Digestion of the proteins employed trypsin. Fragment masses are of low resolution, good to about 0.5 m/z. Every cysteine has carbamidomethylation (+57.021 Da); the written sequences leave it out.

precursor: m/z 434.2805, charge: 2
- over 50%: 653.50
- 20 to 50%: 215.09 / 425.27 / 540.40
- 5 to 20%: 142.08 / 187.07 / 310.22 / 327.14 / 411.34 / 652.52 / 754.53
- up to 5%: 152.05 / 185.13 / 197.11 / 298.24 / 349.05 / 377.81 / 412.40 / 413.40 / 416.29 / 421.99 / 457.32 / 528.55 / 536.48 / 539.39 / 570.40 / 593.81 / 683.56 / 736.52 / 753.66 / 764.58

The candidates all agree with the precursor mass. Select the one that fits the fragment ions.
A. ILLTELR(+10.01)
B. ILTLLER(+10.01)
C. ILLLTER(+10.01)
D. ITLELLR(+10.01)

Answer: D

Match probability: 0.99
Peak identities: 653.50 -> y5 | 425.27 -> p-H2O²⁺ | 215.09 -> b2 | 540.40 -> y4 | 754.53 -> y6 | 187.07 -> a2 | 310.22 -> b3-H2O | 411.34 -> y3 | 298.24 -> y2 | 457.32 -> b4 | 185.13 -> y1 | 377.81 -> y6²⁺ | 197.11 -> b2-H2O | 570.40 -> b5 | 736.52 -> y6-H2O | 683.56 -> b6 | 412.40 -> y3+i